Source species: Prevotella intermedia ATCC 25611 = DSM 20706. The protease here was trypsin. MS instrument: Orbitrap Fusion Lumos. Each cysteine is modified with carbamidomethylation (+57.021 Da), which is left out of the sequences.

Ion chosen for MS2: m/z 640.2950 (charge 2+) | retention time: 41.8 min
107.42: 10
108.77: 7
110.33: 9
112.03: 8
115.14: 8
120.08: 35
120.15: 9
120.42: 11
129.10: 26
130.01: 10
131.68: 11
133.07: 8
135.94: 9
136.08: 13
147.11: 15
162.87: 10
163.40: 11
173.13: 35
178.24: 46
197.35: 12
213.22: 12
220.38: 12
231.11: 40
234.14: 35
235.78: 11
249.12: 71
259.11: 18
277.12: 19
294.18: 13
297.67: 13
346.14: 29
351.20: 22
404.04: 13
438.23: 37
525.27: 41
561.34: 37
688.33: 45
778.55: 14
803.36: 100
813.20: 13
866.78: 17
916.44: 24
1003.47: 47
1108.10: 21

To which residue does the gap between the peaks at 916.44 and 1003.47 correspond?
The gap amounts to 87.03; the matching residue is serine (S) at residue mass 87.03.

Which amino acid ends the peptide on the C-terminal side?
K, lysine.

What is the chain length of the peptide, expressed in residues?
Its length is 11 residues.

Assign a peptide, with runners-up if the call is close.
  EFSIDYSGFSK | almost certain, 99%

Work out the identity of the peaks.
120.08 -> immonium F | 129.10 -> y(1)-H2O | 136.08 -> immonium Y | 147.11 -> y(1) | 234.14 -> y(2) | 249.12 -> a(2) | 259.11 -> b(2)-H2O | 277.12 -> b(2) | 346.14 -> b(3)-H2O | 438.23 -> y(4) | 525.27 -> y(5) | 688.33 -> y(6) | 803.36 -> y(7) | 916.44 -> y(8) | 1003.47 -> y(9)

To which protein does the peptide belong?
Secretion protein (CTM53_06745, A0AAJ3RT95), residues 240 to 250 (shared; other genes: 13).

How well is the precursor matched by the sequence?
Compared with the calculated m/z (640.2957), the error amounts to -1.1 ppm.

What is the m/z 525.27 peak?
m/z 525.27 corresponds to y(5), i.e. the last 5 residues (SGFSK), charge 1+.